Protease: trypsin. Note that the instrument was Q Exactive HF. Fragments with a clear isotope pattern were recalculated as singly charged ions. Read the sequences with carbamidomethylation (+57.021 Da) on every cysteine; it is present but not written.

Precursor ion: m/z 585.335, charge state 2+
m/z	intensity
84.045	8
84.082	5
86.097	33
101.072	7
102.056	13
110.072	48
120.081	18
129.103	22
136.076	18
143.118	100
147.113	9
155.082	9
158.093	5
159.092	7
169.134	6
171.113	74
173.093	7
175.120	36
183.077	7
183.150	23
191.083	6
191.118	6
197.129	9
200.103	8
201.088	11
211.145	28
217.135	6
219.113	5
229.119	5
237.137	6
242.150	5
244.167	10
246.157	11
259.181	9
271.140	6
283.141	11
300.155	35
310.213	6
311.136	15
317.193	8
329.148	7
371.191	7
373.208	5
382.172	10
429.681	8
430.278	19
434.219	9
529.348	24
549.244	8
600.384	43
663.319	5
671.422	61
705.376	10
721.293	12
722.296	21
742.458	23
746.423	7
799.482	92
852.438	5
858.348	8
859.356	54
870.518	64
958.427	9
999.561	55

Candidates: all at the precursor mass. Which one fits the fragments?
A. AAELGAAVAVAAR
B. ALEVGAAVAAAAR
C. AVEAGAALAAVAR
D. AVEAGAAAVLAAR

AVEAGAAAVLAAR, labeled D. How many b and y ions match? 3 for A, 3 for B, 11 for C and 14 for D.

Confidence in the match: 99%
Fragment assignments:
84.045 E-H2O immonium
86.097 L/I immonium
102.056 E immonium
143.118 a2
158.093 y1-NH3
171.113 b2
173.093 internal EA-CO
175.120 y1
183.077 internal EA-H2O
200.103 internal AGA
201.088 internal EA
229.119 internal VE
242.150 internal AAV
246.157 y2
271.140 internal AGAA
300.155 b3
317.193 y3
329.148 internal EAGA
371.191 b4
430.278 y4
529.348 y5
600.384 y6
671.422 y7
742.458 y8
799.482 y9
870.518 y10
999.561 y11